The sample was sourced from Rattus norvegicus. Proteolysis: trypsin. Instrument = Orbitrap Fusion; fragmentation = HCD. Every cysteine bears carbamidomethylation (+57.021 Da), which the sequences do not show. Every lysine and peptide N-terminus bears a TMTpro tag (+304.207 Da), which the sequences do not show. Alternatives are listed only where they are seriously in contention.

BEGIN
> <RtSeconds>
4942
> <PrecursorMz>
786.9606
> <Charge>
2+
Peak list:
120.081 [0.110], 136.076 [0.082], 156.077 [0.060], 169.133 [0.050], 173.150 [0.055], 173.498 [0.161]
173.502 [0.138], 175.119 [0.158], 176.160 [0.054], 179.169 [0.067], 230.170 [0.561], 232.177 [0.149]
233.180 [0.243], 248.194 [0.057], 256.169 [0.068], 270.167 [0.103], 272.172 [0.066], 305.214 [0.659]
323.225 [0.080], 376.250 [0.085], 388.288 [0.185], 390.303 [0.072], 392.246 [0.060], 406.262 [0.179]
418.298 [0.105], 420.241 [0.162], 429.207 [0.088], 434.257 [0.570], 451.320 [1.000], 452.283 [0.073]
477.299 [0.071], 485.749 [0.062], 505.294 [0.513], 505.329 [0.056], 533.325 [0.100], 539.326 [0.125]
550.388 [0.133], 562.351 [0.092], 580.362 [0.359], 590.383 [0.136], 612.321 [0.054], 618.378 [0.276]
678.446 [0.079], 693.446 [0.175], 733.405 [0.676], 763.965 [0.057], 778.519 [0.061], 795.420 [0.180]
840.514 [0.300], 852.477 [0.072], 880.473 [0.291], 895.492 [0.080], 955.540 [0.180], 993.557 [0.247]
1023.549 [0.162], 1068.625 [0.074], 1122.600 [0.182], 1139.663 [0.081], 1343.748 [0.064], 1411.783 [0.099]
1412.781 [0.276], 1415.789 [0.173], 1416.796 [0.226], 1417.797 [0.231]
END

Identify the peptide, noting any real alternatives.
EAIDFLEK
Probability: 0.99
Also possible: -

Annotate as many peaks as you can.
[(120.081, "Imm-F"), (305.214, "tag ion"), (406.262, "a1"), (434.257, "b1"), (451.320, "y1"), (477.299, "a2"), (505.294, "b2"), (562.351, "y2-H2O"), (580.362, "y2"), (590.383, "a3"), (618.378, "b3"), (693.446, "y3"), (733.405, "b4"), (840.514, "y4"), (852.477, "a5"), (880.473, "b5"), (955.540, "y5"), (993.557, "b6"), (1068.625, "y6"), (1122.600, "b7"), (1139.663, "y7")]